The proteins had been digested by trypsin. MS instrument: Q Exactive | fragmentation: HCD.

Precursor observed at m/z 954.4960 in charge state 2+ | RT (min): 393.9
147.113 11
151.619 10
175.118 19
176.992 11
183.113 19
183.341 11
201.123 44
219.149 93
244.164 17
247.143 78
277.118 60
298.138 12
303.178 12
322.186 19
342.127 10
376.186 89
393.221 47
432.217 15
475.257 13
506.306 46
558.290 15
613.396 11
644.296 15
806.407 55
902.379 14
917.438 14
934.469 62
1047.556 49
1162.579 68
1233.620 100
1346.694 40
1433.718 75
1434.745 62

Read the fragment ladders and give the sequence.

Since the precursor at m/z 954.4960 has charge 2+, its neutral mass is 1906.977 Da.

From the C-terminus, the y series, with water plus one proton (19.018) as its origin:
y1 175.118: +156.100 = R
y2 322.186: +147.068 = F
y3 393.221: +71.035 = A
y4 506.306: +113.085 = L/I
y? 806.407: +300.101 = an unresolved gap
y? 934.469: +128.062 = Q
y? 1047.556: +113.087 = L/I
y? 1162.579: +115.023 = D
y? 1233.620: +71.041 = A
y? 1346.694: +113.074 = L/I
y? 1433.718: +87.024 = S
What remains between the final y ion and the whole peptide (MH+)? 474.27 = an unresolved gap

b ladder from the N-terminus, baseline proton = 1.007:
b2 247.143: +246.136 = a gap consistent with F + V
b3 376.186: +129.043 = E
b4 475.257: +99.071 = V

Combined: <gap 246.136>EVSLADLQ<gap 300.101>LAFR. These steps give only the mass of each gap. L stands for leucine or isoleucine, which have the same mass.

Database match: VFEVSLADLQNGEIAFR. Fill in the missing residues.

246.136 = VF (calculated 246.137)
300.101 = NGE (calculated 300.107)
Peptide mass: 1906.979 Da (calculated).

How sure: 99%
Fragment matches:
mz,ion
175.118,y1
322.186,y2
393.221,y3
506.306,y4
806.407,y7
934.469,y8
1047.556,y9
1162.579,y10
1233.620,y11
1346.694,y12
1433.718,y13
247.143,b2
376.186,b3
475.257,b4
917.438,y8-17
219.149,a2
183.113,internal SL-18
201.123,internal SL
277.118,internal FE